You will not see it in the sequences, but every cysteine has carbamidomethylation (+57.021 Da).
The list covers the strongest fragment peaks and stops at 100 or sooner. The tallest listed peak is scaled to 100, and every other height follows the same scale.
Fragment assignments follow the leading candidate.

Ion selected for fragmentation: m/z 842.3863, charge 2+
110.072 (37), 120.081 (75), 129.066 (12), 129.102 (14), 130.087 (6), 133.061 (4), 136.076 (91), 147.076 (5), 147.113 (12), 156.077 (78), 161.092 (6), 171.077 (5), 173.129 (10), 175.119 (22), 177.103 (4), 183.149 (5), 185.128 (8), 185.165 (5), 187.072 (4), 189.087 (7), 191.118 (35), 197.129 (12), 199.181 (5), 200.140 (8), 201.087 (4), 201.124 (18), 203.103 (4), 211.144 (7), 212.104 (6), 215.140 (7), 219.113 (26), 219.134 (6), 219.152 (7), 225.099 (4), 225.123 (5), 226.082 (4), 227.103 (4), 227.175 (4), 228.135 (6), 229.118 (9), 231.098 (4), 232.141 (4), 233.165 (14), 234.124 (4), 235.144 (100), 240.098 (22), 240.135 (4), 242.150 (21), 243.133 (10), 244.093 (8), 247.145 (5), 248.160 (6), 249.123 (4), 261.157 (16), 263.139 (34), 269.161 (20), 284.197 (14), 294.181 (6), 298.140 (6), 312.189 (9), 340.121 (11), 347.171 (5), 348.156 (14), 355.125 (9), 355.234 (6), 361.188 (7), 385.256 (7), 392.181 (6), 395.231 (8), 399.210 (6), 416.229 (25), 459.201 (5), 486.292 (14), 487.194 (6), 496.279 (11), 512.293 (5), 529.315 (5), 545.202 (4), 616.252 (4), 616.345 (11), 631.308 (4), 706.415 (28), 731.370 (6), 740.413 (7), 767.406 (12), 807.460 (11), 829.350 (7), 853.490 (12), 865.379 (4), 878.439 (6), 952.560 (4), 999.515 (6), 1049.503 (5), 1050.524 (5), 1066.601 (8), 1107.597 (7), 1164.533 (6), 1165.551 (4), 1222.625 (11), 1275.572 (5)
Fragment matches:
ion	m/z
y1 +H	156.077
y2 +L	269.161
y3 +F	416.229
y4 +I	529.315
y5 +S	616.345
y6 +D	731.370
y7 +F	878.439
y9 +GN	1049.503
y10 +D	1164.533
b2 +YV	263.139
b3 +E	392.181
y11-17	1275.572
a2	235.144
internal SI-28	173.129
internal SI	201.124
internal VE	229.118
internal QD	244.093
H immonium	110.072
F immonium	120.081
Y immonium	136.076
Suggested sequence: YVEQDGNFDSIFLH
Posterior probability: 99%
Not ruled out: none in contention
Monoisotopic mass: 1682.7577 Da
Mass error: +0.2 ppm
Matched intensity: 45%
Cleavages seen: 11 of 13
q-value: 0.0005
Neutral mass: 1682.758 Da
Residues whose order the peaks leave open: Y1-V2, G6-N7

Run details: Species listed for the study: Spodoptera frugiperda and Trichoplusia ni. Conditions of this sample: strain: Sf21; material: cells; extract: tryptic peptides, high pH reversed-phase prefractionated; method: MaxQuant Andromeda peak list, HCD FTMS. Digestion: trypsin. Multiply charged fragments may be listed at their singly charged m/z, since the data were charge-deconvoluted.